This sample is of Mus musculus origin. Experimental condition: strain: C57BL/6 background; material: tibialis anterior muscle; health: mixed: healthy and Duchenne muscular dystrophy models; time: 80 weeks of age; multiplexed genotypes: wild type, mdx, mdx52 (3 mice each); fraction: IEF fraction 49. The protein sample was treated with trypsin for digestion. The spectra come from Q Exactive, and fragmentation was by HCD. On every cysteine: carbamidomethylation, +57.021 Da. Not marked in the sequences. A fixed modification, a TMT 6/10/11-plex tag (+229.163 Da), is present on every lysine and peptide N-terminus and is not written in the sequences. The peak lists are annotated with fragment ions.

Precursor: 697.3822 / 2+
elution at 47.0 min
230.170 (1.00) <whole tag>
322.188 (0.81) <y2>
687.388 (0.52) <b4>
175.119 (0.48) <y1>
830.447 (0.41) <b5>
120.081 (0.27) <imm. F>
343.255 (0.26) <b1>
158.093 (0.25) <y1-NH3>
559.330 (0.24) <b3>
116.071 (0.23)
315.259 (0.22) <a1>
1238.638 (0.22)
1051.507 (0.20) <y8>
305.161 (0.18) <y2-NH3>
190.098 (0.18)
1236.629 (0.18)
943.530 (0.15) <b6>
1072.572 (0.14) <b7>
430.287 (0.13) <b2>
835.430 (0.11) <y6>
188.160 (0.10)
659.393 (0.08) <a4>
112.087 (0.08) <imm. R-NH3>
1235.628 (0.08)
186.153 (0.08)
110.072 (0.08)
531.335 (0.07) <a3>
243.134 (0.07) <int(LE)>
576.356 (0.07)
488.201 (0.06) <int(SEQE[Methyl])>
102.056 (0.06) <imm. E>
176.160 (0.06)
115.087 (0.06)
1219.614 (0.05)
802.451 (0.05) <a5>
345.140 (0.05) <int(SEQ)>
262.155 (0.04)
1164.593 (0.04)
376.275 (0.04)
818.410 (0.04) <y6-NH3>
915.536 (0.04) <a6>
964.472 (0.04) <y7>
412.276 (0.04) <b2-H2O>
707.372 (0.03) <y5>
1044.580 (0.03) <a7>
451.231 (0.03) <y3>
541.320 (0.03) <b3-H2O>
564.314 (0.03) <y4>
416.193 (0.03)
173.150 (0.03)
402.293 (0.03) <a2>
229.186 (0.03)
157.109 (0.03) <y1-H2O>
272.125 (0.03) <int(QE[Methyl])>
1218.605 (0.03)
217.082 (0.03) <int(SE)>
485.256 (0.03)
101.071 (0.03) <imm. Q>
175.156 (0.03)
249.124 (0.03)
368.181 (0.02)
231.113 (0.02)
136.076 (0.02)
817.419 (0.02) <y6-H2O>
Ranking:
1) LSEQE[Methyl]LEFR (0.90)
PTMs: methylation on E5; Elemental formula: C59[13C]4H101N14[15N]O20; Calculated monoisotopic mass: 1392.7452 Da; Error: +3.3 ppm; Matched intensity: 78%; Protein match: MICOS complex subunit Mic60 (Immt, Q8CAQ8); Organism: Mus musculus; Measured neutral mass: 1392.750 Da; Residues the ladder does not order: none